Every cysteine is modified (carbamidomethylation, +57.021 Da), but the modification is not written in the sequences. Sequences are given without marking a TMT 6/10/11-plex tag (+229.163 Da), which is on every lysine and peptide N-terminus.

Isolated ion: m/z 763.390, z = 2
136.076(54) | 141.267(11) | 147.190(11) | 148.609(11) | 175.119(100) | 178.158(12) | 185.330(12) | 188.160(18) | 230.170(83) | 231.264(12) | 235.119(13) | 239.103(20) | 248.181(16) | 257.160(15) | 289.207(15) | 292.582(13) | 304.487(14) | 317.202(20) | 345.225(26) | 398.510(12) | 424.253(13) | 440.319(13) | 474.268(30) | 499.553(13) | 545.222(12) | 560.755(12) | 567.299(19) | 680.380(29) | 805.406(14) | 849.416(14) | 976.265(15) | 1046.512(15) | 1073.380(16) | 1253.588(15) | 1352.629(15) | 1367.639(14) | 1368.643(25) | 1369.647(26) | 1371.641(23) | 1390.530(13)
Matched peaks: [(175.119, "y1 +R"), (345.225, "y3 +AV"), (474.268, "y4 +E"), (1046.512, "y9"), (317.202, "b1 +S"), (567.299, "b3 +YS"), (680.380, "b4 +L"), (257.160, "y2-NH3"), (289.207, "a1"), (136.076, "Imm-Y"), (230.170, "whole tag")]
Best hit: SYSLENEEAVR
How sure: near certain, 99%
Modifications: only the fixed ones | Formula: C62[13C]4H105N16[15N]O24 | Calculated monoisotopic mass: 1524.7623 Da | Matched intensity: 49% | Bond coverage: 7 of 10 | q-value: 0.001 | Protein match: Kelch-like protein 11 (Klhl11, Q8CE33) | Protein's organism: Mus musculus | Neutral mass: 1524.765 Da

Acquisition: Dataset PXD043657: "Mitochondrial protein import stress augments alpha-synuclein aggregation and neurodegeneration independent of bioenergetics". The sample was taken from Mus musculus. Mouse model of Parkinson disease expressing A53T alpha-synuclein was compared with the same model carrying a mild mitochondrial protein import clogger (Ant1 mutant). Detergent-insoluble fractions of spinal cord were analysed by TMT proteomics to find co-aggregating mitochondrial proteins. Sample details: material: spinal cord, Triton X-100 insoluble fraction; extract: 0.5% Triton X-100 insoluble fraction. Protease for the digest: trypsin. Instrument of acquisition: Orbitrap Fusion Lumos.